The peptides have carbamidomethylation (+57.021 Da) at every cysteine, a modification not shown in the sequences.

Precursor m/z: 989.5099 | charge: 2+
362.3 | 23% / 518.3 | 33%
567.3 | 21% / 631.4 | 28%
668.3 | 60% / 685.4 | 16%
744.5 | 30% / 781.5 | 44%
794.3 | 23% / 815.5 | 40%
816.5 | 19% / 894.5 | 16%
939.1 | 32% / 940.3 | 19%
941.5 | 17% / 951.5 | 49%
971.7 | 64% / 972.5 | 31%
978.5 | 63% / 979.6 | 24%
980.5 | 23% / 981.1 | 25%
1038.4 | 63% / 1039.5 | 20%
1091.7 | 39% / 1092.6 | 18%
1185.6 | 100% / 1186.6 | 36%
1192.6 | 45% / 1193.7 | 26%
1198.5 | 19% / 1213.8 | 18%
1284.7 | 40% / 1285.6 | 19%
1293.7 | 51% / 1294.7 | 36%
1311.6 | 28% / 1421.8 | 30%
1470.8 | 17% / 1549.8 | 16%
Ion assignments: y4 362.3, y6 +GV 518.3, y7 +L 631.4, y8 +L 744.5, y9 +A 815.5, y10 +Y 978.5, y11 +L 1091.7, y12 +T 1192.6, y13 +T 1293.7, y14 +Q 1421.8, y16 +GA 1549.8, y19^2 +PDD 939.1, b7 685.4, b7-17 668.3, y9 isotope 816.5, y10 isotope 979.6, y11 isotope 1092.6, y12 isotope 1193.7, y13 isotope 1294.7
Candidates, best first:
1. TPDDGAQTTLYALLGVSAGK 0.99
Formula: C86H140N22O31
Calculated monoisotopic mass: 1977.0055 Da
Precursor error: -0.1 ppm
Bonds covered: 12 of 19
Order not fixed by the main ion series: P2-D4, G5-A6, G15-V16, S17-K20

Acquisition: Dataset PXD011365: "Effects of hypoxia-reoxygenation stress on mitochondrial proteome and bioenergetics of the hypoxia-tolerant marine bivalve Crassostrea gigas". The sample was sourced from Magallana gigas. Conditions of this sample: material: gill mitochondria; extract: phosphoprotein-enriched mitochondrial proteins. Proteins were cut into peptides with trypsin. These are CID spectra. Low-resolution MS/MS; allow 0.5 m/z on fragment masses.